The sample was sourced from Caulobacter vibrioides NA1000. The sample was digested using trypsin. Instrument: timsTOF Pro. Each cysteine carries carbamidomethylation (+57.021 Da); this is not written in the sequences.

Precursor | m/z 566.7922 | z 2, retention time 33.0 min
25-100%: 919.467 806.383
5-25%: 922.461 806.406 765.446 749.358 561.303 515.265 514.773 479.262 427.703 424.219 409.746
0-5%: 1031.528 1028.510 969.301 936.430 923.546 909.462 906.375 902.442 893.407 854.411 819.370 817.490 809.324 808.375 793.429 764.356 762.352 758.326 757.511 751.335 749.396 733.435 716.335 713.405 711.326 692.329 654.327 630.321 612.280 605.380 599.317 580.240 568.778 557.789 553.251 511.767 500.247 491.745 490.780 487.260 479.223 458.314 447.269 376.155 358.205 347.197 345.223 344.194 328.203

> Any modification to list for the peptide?
No, there is none to report.

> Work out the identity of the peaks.
358.205 [y3-NH3] | 424.219 [b5-NH3] | 557.789 [p-H2O^2] | 561.303 [y5] | 692.329 [y6] | 749.358 [y7] | 806.383 [y8] | 902.442 [y9-NH3] | 919.467 [y9]

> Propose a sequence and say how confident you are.
NVLGGMDASLR, confident

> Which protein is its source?
protein-glutamate O-methyltransferase (CCNA_03586, A0A0H3CBZ1), residues 213 to 223.

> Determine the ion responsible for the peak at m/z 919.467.
m/z 919.467 is assigned as y9, that is, the last 9 residues (LGGMDASLR), charge 1+.